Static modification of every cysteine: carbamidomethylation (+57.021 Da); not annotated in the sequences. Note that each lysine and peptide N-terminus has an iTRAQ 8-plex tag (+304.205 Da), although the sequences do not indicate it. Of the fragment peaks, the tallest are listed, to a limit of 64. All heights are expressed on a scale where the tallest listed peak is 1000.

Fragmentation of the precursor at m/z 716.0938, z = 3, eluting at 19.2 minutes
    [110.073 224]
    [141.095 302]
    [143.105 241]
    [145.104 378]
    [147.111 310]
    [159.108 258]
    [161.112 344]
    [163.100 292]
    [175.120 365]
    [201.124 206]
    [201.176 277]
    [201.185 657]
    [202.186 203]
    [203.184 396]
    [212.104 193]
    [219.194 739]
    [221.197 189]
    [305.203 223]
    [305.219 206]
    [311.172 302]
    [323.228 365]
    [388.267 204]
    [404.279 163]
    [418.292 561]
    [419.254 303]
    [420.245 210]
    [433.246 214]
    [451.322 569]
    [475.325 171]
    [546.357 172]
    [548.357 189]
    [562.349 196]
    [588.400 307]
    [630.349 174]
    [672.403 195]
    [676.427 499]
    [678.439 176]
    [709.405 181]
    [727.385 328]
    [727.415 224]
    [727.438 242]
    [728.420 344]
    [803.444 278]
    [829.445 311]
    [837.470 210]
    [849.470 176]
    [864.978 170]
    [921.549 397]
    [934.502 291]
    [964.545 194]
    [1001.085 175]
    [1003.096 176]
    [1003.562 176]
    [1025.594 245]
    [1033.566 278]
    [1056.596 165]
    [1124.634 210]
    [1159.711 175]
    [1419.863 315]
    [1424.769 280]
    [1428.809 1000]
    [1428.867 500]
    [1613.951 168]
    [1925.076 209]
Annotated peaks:
y1+: 175.120
b1+: 418.292
b2+: 546.357
y5+: 630.349
y6-H2O+: 709.405
y6+: 727.415
y10-NH3++: 728.420
b4+: 803.444
y7+: 1159.711
b7+: 1419.863
b9-NH3+: 1613.951
Candidate: IQQELAKPNVLER (near certain, 99%)
Modifications: only the fixed ones; Elemental formula: C81[13C]14H164N26[15N]2O27; Monoisotopic mass: 2145.2731 Da; Precursor mass error: -6.3 ppm; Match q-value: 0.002; Measured neutral mass: 2145.260 Da; Order not fixed by the main ion series: Q3-E4, L5-A6, N9-E12

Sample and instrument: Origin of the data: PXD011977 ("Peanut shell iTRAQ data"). The sample comes from Arachis hypogaea. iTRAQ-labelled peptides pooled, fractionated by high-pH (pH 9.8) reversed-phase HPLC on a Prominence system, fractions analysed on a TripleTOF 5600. Recorded for this sample: run type: fraction series; material: shell; extract: high-pH reversed-phase peptide fraction; itraq channels: mixed treatment conditions. Protease for the digest: trypsin. Source instrument: TripleTOF 5600.